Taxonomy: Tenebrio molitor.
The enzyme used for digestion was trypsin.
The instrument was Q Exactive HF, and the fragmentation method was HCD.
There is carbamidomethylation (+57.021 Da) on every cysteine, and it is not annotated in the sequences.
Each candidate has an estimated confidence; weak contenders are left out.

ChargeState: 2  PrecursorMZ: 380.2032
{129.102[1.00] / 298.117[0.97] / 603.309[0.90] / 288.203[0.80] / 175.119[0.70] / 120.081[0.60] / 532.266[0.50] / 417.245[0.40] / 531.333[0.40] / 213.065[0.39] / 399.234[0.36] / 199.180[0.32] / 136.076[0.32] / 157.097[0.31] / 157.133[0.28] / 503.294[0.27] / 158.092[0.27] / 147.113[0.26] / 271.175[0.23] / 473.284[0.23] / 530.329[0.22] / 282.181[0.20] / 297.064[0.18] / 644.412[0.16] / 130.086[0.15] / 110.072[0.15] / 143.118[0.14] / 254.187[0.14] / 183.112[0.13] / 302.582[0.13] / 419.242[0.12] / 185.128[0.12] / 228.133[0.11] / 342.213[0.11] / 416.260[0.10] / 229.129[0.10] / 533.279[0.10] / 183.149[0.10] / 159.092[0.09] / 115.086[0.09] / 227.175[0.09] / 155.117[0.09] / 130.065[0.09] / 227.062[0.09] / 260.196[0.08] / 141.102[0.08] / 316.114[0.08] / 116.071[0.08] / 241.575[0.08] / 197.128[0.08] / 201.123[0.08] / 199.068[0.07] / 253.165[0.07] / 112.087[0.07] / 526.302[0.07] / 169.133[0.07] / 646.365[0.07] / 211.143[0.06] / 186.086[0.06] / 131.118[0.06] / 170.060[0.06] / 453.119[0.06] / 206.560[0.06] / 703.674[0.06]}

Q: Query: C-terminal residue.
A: Arginine (R).

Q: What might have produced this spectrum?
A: GVADEIR - 98%

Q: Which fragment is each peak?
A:
| m/z | ion |
|---|---|
| 112.09 | immonium R-NH3 |
| 129.10 | a2 |
| 157.10 | b2 |
| 158.09 | y1-NH3 |
| 175.12 | y1 |
| 228.13 | b3 |
| 271.18 | y2-NH3 |
| 288.20 | y2 |
| 316.11 | internal ADE |
| 399.23 | y3-H2O |
| 417.25 | y3 |
| 603.31 | y5 |